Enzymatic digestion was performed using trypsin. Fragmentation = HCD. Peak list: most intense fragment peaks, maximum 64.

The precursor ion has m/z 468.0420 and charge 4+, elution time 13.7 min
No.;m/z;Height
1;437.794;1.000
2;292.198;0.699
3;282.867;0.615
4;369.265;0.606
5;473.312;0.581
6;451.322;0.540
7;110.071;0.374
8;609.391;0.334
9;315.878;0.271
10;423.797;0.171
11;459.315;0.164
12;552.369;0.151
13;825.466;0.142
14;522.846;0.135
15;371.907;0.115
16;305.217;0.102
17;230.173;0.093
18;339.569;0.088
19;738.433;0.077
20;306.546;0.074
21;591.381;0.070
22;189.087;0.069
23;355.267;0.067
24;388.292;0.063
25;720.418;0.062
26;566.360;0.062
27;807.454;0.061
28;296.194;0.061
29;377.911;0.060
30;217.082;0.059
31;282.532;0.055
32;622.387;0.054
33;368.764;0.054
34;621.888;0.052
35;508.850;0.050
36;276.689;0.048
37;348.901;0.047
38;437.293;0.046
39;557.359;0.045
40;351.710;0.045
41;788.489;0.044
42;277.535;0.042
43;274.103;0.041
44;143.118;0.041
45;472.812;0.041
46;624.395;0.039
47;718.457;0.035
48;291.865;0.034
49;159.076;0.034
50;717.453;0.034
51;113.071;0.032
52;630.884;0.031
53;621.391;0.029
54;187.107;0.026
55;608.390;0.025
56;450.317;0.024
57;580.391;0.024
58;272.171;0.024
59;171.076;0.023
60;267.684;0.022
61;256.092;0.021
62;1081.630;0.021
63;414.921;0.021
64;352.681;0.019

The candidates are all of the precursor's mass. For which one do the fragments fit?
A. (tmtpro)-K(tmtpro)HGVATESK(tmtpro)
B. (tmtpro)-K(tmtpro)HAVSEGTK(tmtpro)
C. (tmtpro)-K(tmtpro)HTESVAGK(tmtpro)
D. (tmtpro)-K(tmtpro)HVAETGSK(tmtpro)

B
Matched b and y ion counts: 4 for A, 16 for B, 4 for C and 7 for D.

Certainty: 99%
What each peak is: y1 = 451.32, y2 = 552.37, y2^2 = 276.69, y3 = 609.39, y4 = 738.43, y5 = 825.47, b1^2 = 369.27, b2^2 = 437.79, b2^3 = 292.20, b3^2 = 473.31, b3^3 = 315.88, b4^2 = 522.85, b4^3 = 348.90, b5^2 = 566.36, b5^3 = 377.91, b6^2 = 630.88, y2-18^2 = 267.68, y3-18 = 591.38, y3-18^2 = 296.19, y4-18 = 720.42, y5-18 = 807.45, b5-18^2 = 557.36, internal-GT = 159.08, internal-VS = 187.11, internal-SE-28 = 189.09, internal-SE = 217.08, internal-SEG-18 = 256.09, internal-SEG = 274.10, immonium H = 110.07, whole tag = 305.22